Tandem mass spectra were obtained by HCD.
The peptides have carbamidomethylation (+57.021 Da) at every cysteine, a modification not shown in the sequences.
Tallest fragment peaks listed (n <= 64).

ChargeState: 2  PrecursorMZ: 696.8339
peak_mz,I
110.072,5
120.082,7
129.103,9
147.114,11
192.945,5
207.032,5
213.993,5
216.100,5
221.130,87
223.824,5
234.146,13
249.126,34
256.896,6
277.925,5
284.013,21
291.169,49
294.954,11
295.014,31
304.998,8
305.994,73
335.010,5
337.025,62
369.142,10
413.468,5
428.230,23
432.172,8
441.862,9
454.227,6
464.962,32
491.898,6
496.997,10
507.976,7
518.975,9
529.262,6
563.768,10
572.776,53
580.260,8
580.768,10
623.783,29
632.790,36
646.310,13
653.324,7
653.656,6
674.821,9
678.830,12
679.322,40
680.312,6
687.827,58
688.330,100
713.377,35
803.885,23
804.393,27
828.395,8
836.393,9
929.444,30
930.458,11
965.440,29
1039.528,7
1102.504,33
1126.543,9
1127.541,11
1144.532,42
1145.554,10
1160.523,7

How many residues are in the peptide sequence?
A total of 12 residues.

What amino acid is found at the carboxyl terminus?
K (lysine).

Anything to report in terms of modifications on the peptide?
No reportable modification.

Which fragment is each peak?
110.072: immonium H | 120.082: immonium F | 129.103: y1-H2O | 147.114: y1 | 216.100: int SQ | 221.130: a2 | 234.146: y2 | 249.126: b2 | 291.169: y3 | 428.230: y4 | 529.262: y9++ | 563.768: y10-H2O++ | 572.776: y10++ | 580.260: b10++ | 623.783: b11++ | 646.310: y11++ | 687.827: precursor-H2O++ | 688.330: precursor-NH3++ | 713.377: y6 | 828.395: y7 | 836.393: b7 | 929.444: y8 | 965.440: b8 | 1102.504: b9 | 1126.543: y10-H2O | 1127.541: y10-H2O M+1 | 1144.532: y10

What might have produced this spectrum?
TFSQTDREHGSK
Assignment confidence: secure, 99%

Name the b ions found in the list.
b2, b7, b8, b9, b10 and b11.

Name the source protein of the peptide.
Epidermal growth factor receptor kinase substrate 8 (EPS8, Q12929), residues 27 to 38.

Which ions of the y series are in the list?
y1, y2, y3, y4, y6, y7, y8, y9, y10 and y11.

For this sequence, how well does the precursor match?
That is an error of +7.4 ppm, since the calculated m/z is 696.8288.